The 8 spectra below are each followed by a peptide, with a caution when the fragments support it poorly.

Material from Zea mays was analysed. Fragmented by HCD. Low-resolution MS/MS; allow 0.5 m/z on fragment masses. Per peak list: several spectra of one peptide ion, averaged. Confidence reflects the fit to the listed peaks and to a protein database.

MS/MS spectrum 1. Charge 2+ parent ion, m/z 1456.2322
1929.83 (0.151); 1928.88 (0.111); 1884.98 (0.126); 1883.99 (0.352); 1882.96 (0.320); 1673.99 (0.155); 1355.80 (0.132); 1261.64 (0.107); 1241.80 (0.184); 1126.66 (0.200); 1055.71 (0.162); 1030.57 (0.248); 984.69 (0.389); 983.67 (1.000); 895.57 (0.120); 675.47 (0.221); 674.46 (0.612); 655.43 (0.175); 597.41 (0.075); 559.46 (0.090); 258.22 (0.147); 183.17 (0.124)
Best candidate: GDGKPAESESAPLAFVDDAAPLVIVGEEK
How sure: 60%
Interpreted peaks: 983.67 -> y9; 674.46 -> y6; 984.69 -> y9 iso1; 1883.99 -> y18 iso1; 1882.96 -> y18; 675.47 -> y6 iso1; 1126.66 -> b12; 655.43 -> b7; 1929.83 -> b20 iso1; 258.22 -> y2-H2O; 1355.80 -> y13; 1928.88 -> b20

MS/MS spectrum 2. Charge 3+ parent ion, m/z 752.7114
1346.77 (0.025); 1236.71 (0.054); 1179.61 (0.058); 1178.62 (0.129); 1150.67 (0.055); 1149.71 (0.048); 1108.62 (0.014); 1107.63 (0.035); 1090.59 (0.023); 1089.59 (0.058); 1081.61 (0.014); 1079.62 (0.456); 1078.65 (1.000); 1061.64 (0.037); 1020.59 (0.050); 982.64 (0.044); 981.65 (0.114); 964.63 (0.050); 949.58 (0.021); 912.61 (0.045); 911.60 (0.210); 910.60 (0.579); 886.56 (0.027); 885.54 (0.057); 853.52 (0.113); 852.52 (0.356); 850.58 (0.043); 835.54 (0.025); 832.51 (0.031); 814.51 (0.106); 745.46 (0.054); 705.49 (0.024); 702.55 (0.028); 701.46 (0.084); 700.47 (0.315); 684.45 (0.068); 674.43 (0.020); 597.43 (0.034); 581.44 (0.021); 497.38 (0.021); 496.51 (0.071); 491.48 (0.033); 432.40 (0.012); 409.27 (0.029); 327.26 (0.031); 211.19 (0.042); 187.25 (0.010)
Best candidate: FQPHSSPAPASAPAPIGFFSSR
How sure: 99%
Residues the ladder does not order: F1-S5, P7-A8, P15-I16, G17-R22
Interpreted peaks: 1078.65 -> y10; 910.60 -> y8; 1079.62 -> y10 iso1; 852.52 -> b8; 700.47 -> y6; 911.60 -> y8 iso1; 1178.62 -> b12; 981.65 -> y9; 853.52 -> b8 iso1; 701.46 -> y6 iso1; 684.45 -> b6; 1179.61 -> b12 iso1; 1089.59 -> b11-H2O; 1236.71 -> y12; 1020.59 -> b10; 964.63 -> y9-NH3; 1149.71 -> y11; 982.64 -> y9 iso1; 1061.64 -> y10-NH3; 1107.63 -> b11; 597.43 -> b5; 491.48 -> y9 2+; 1346.77 -> b14; 835.54 -> b8-NH3; 949.58 -> b9; 1108.62 -> b11 iso1

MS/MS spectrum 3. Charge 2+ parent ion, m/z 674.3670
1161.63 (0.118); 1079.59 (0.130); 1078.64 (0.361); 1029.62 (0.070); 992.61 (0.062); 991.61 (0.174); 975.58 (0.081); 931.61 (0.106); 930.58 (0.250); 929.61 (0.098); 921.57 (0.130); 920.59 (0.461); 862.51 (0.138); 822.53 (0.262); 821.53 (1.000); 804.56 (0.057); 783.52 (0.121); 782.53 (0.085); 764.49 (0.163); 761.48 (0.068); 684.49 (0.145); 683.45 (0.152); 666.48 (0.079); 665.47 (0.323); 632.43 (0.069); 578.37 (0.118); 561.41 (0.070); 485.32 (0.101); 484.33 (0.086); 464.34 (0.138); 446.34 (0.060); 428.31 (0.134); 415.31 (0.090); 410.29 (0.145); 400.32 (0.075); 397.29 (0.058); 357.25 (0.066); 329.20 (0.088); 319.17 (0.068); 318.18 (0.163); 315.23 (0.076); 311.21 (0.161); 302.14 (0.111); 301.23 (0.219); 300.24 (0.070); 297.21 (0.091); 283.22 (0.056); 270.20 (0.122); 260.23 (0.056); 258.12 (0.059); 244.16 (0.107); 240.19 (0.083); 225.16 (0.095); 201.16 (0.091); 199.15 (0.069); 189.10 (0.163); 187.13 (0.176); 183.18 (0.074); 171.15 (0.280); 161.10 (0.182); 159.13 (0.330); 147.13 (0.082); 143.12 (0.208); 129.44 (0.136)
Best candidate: GLVSAVGVSNYGPK
How sure: 99%
Residues the ladder does not order: G1-L2
Interpreted peaks: 821.53 -> y8; 920.59 -> y9; 1078.64 -> y11; 171.15 -> b2; 822.53 -> y8 iso1; 301.23 -> y3; 143.12 -> a2; 991.61 -> y10; 764.49 -> y7; 683.45 -> b8; 410.29 -> b5-H2O; 464.34 -> y4; 428.31 -> b5; 1079.59 -> y11 iso1; 921.57 -> y9 iso1; 270.20 -> b3; 578.37 -> y5; 244.16 -> y2; 329.20 -> a4; 147.13 -> y1; 400.32 -> a5; 561.41 -> y5-NH3; 1029.62 -> b11-H2O; 357.25 -> b4; 992.61 -> y10 iso1; 446.34 -> y4-H2O; 804.56 -> y8-NH3; 283.22 -> y3-H2O

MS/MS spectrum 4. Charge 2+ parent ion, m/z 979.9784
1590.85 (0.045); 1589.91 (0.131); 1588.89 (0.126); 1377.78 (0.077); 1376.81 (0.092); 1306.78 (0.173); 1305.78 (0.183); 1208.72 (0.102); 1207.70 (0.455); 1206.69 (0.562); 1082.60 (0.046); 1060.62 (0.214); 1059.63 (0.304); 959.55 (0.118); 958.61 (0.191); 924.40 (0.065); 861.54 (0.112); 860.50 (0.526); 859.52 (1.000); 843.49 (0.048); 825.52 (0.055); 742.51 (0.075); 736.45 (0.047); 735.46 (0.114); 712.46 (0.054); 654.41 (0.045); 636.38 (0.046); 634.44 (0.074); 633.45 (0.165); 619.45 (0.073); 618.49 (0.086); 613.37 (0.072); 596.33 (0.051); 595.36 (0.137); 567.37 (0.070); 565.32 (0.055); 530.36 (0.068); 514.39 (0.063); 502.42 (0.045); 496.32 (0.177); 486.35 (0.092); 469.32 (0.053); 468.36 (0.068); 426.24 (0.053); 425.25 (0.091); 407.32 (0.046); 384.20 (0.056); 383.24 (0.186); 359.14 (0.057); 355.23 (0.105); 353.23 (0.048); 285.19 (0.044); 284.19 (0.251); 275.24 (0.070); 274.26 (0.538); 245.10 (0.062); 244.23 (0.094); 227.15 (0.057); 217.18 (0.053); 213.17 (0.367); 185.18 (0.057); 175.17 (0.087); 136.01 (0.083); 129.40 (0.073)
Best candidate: GTPDPDAVFTVPEFPDVR
How sure: 99%
Residues the ladder does not order: G1-D4, P5-D6, P12-E13, P15-D16
Interpreted peaks: 859.52 -> y7; 1206.69 -> y10; 274.26 -> y2; 860.50 -> y7 iso1; 1207.70 -> y10 iso1; 1059.63 -> y9; 1060.62 -> y9 iso1; 958.61 -> y8; 1305.78 -> y11; 1306.78 -> y11 iso1; 633.45 -> y5; 1589.91 -> y14 iso1; 1588.89 -> y14; 959.55 -> y8 iso1; 735.46 -> b8-H2O; 1376.81 -> y12; 486.35 -> y4; 175.17 -> y1; 1377.78 -> y12 iso1; 634.44 -> y5 iso1; 530.36 -> y9 2+; 565.32 -> b6-H2O; 353.23 -> b4-H2O; 736.45 -> b8-H2O iso1; 636.38 -> b7-H2O; 1082.60 -> b11-H2O; 654.41 -> b7

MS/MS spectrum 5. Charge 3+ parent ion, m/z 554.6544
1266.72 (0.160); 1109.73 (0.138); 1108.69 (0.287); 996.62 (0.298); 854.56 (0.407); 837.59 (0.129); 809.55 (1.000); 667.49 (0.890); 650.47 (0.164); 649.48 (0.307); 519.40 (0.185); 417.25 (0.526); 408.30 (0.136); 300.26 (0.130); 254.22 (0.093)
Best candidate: KGPLGTIWIAAHLER
How sure: 90%
Residues the ladder does not order: K1-L4, G5-I7, I9-A10, A11-H12, L13-R15
Interpreted peaks: 809.55 -> y7; 667.49 -> b7; 417.25 -> y3; 649.48 -> b7-H2O; 1108.69 -> y9 or b11; 519.40 -> b10 2+; 650.47 -> b7-H2O iso1; 1266.72 -> y11

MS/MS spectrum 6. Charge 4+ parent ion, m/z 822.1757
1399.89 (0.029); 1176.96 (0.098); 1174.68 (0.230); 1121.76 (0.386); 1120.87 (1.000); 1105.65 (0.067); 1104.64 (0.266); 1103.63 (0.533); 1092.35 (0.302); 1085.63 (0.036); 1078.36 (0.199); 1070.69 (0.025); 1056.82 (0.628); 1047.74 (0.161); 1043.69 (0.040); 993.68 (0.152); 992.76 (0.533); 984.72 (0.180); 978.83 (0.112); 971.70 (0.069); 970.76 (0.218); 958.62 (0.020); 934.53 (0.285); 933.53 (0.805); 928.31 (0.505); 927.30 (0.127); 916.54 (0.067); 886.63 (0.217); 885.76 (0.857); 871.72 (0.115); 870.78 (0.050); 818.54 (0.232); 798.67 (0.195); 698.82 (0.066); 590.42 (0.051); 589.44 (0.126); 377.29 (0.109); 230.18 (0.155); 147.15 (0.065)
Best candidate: LAEELRDEIQRLESSITQAGIDNDVLETK
How sure: 90%
Residues the ladder does not order: L1-E13, I16-T17, N23-D24, V25-L26, E27-T28
Interpreted peaks: 1120.87 -> b20 2+; 885.76 -> b15 2+; 933.53 -> y8; 1056.82 -> b18 2+; 992.76 -> b17 2+; 1103.63 -> y10; 1092.35 -> b19 2+; 934.53 -> y8 iso1; 1104.64 -> y10 iso1; 818.54 -> y7; 1174.68 -> y11; 970.76 -> b26 3+; 798.67 -> b13 2+; 1047.74 -> b18-H2O 2+; 230.18 -> y2-H2O; 589.44 -> y5; 377.29 -> y3; 1176.96 -> b21 2+; 916.54 -> y8-NH3; 147.15 -> y1; 590.42 -> y5 iso1; 1085.63 -> y10-H2O

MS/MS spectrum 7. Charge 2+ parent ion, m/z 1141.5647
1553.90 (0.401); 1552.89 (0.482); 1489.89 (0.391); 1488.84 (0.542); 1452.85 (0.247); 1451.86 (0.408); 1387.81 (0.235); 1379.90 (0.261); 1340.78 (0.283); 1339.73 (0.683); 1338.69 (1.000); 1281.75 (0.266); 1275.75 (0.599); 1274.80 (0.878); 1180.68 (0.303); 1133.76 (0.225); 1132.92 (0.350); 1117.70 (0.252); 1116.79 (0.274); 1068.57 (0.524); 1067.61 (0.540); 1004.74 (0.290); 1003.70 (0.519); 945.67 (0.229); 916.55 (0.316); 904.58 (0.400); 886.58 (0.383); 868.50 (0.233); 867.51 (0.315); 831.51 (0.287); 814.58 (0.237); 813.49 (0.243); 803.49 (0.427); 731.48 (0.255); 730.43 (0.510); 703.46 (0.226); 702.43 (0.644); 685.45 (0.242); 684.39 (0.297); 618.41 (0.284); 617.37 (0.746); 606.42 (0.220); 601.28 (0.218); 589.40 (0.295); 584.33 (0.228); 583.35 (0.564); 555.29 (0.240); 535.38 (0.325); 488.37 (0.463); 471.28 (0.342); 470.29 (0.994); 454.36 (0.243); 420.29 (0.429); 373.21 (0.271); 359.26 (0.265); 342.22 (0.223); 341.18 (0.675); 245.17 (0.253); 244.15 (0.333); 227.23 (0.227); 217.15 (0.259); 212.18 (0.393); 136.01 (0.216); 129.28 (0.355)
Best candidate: FPNEEITLGTISLNM(+15.99)ADSSVK
How sure: 99%
Residues the ladder does not order: F1-P2, S12-L13, N14-M15, S18-K21
Interpreted peaks: 1338.69 -> y13; 470.29 -> b4-H2O; 617.37 -> b5; 1339.73 -> y13 iso1; 341.18 -> b3-H2O; 702.43 -> a6; 1067.61 -> y10; 730.43 -> b6; 1552.89 -> y15; 488.37 -> b4; 420.29 -> y4; 803.49 -> a7; 1451.86 -> y14; 1553.90 -> y15 iso1; 129.28 -> y1-H2O; 1132.92 -> parent-H2O 2+; 471.28 -> b4-H2O iso1; 535.38 -> y5; 916.55 -> a8; 867.51 -> y8; 1180.68 -> y11; 589.40 -> a5 or y6-NH3; 831.51 -> b7; 618.41 -> b5 iso1; 1281.75 -> y12; 359.26 -> b3; 217.15 -> a2; 731.48 -> b6 iso1; 245.17 -> b2; 1452.85 -> y14 iso1; 813.49 -> b7-H2O; 1387.81 -> a13; 227.23 -> b2-H2O; 606.42 -> y6

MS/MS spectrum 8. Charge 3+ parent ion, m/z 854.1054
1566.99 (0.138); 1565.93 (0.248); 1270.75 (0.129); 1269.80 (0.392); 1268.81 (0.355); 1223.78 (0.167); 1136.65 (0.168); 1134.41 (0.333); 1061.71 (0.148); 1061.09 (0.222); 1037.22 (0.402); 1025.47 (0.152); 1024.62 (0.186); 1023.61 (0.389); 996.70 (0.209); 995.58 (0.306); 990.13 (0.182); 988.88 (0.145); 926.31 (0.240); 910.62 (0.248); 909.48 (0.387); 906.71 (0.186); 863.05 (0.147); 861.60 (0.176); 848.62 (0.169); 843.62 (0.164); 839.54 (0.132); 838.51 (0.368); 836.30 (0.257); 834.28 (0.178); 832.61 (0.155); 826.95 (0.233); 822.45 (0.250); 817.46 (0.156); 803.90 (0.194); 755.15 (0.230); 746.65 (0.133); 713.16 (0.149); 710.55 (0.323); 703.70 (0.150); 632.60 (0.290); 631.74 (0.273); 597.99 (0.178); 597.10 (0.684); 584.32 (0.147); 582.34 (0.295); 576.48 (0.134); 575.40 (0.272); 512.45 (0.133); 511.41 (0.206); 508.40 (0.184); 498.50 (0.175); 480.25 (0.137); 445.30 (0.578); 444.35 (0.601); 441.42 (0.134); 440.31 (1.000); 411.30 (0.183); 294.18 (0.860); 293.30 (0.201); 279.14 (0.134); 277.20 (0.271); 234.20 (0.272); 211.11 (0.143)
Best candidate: HRPPPPPTN(+0.98)GPTSSLNAQQAAPPAR
How sure: 99%
Residues the ladder does not order: H1-R2, P6-N9, P11-S13, P22-R25
Interpreted peaks: 440.31 -> y4; 294.18 -> b2; 1037.22 -> y21 2+; 1023.61 -> y10; 909.48 -> y9; 838.51 -> y8; 1134.41 -> y23 2+; 710.55 -> y7; 995.58 -> b9; 582.34 -> y6; 575.40 -> b11 2+ or b17 3+; 277.20 -> b2-NH3; 910.62 -> y9 iso1; 1565.93 -> y16; 926.31 -> b18 2+; 755.15 -> y15 2+; 1061.09 -> b21 2+; 996.70 -> b9 iso1; 511.41 -> y5; 293.30 -> b5 2+; 990.13 -> b19 2+; 498.50 -> b9 2+; 1136.65 -> y11; 1223.78 -> y12; 817.46 -> b16-H2O 2+; 713.16 -> b14 2+; 988.88 -> y20 2+; 1566.99 -> y16 iso1; 441.42 -> y4 iso1; 839.54 -> y8 iso1